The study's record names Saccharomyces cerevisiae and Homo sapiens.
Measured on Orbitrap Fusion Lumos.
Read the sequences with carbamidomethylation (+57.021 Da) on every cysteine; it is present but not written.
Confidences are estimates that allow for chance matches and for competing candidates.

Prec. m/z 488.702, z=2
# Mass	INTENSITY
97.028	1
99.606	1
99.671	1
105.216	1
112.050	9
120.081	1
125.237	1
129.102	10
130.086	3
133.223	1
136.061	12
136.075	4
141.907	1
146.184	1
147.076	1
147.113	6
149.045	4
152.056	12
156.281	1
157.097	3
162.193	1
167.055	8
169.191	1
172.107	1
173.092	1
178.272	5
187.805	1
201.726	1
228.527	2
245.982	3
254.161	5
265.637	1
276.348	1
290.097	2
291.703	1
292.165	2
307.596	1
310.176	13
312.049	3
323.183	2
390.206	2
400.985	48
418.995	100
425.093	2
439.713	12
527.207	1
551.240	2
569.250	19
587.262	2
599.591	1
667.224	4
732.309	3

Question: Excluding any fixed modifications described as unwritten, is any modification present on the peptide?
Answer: Yes. What should be reported: phosphorylation on S3.

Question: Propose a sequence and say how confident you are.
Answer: RPS(+79.97)MDYK
Certainty: firm

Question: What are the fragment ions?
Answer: y1 (147.113), y2 (310.176), b2 (254.161), b5 (667.224), y1-H2O (129.102), y1-NH3 (130.086), y2-H2O (292.165), b3-H3PO4 (323.183), b5-H3PO4 (569.250), b6-H3PO4 (732.309), parent-H3PO4(2+) (439.713), immonium Y (136.075)

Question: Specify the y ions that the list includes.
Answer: y1 and y2.